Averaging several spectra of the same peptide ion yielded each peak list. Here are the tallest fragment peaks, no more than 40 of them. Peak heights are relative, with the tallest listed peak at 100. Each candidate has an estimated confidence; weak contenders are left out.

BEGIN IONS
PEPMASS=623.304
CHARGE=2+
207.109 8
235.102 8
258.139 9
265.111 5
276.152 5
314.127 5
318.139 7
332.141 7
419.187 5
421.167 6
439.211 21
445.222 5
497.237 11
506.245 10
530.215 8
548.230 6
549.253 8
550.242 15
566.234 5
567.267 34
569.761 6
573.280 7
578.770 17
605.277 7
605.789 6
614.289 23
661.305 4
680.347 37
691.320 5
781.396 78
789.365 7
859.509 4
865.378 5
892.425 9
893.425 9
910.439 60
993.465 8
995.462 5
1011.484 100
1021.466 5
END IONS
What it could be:
  AYTETIQYEK | 0.99
Monoisotopic mass: 1244.5925 Da
Marked peaks: 207.109 [a_2], 235.102 [b_2], 258.139 [y_2-H2O], 265.111 [int YT], 276.152 [y_2], 314.127 [int TET-H2O], 318.139 [b_3-H2O], 332.141 [int TET], 421.167 [int QYE], 439.211 [y_3], 445.222 [int TETI], 497.237 [y_8-H2O^2], 506.245 [y_8^2], 548.230 [b_5-H2O], 549.253 [y_4-H2O], 550.242 [y_4-NH3], 566.234 [b_5], 567.267 [y_4], 578.770 [y_9-H2O^2], 614.289 [p-H2O^2], 661.305 [b_6-H2O], 680.347 [y_5], 781.396 [y_6], 789.365 [b_7-H2O], 892.425 [y_7-H2O], 893.425 [y_7-H2O+i], 910.439 [y_7], 993.465 [y_8-H2O], 1011.484 [y_8]

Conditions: The analysed material came from Zea mays. Fragmentation used: CID.